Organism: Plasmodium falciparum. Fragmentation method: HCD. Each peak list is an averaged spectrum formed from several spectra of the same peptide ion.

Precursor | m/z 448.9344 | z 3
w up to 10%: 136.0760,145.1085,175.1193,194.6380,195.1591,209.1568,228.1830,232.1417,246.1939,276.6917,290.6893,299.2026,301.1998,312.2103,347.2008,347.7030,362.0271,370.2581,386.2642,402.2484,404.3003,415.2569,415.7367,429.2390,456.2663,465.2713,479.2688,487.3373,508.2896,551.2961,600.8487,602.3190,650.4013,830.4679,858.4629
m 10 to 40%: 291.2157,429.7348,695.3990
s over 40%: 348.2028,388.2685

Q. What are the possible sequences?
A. (itraq4)-K(itraq4)YDYVPK(itraq4) - 99%

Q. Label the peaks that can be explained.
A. 291.2157 is y(1), 388.2685 is y(2), 194.6380 is y(2)^2, 487.3373 is y(3), 650.4013 is y(4), 209.1568 is b(1)^2, 290.6893 is b(2)^2, 695.3990 is b(3), 348.2028 is b(3)^2, 858.4629 is b(4), 429.7348 is b(4)^2, 479.2688 is b(5)^2, 370.2581 is y(2)-18, 830.4679 is a(4), 136.0760 is Y immonium, 145.1085 is cleaved tag

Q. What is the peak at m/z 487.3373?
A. The peak at m/z 487.3373 is the ion y(3), which here means the last 3 residues (VPK), charge 1+.